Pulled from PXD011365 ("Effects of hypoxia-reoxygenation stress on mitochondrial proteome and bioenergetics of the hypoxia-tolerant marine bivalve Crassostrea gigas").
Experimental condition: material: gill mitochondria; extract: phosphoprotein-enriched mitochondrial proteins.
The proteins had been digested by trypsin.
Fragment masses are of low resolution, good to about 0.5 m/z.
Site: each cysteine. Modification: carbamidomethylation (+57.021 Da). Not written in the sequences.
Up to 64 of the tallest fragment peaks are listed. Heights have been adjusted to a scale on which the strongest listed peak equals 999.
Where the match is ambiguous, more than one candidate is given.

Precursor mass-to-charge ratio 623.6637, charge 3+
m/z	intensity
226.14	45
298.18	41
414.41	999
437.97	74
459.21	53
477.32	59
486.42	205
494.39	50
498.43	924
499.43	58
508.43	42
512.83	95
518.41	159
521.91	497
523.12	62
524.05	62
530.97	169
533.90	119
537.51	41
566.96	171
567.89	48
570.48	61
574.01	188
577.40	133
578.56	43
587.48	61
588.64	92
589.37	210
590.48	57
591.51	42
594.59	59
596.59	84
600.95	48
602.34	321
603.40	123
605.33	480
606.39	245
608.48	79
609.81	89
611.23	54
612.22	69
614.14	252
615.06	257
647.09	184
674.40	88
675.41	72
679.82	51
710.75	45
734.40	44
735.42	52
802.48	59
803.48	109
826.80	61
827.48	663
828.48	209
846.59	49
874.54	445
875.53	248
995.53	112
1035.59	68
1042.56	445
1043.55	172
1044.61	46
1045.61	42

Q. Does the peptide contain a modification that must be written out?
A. No, there is none to report.

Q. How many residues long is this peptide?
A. Residues: 18.

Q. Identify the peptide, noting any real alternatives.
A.
1) KLTYAPEAPAPQPSAEAK, probability 0.99

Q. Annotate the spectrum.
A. 414.41 y8++, 477.32 b9-H2O++, 486.42 b9++, 498.43 y10++, 512.83 b10-H2O++, 521.91 b10++, 533.90 y11++, 570.48 b11++, 577.40 b5, 578.56 b5 iso1, 589.37 y12-H2O++, 602.34 y6, 603.40 y6 iso1, 647.09 y13++, 674.40 b6, 803.48 b7, 827.48 y8, 828.48 y8 iso1, 874.54 b8, 875.53 b8 iso1, 995.53 y10, 1042.56 b10, 1043.55 b10 iso1

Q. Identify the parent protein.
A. Beta-arrestin-1 (CGI_10017761, K1QR59), residues 175 to 192 (not unique: other genes encoding it, 2).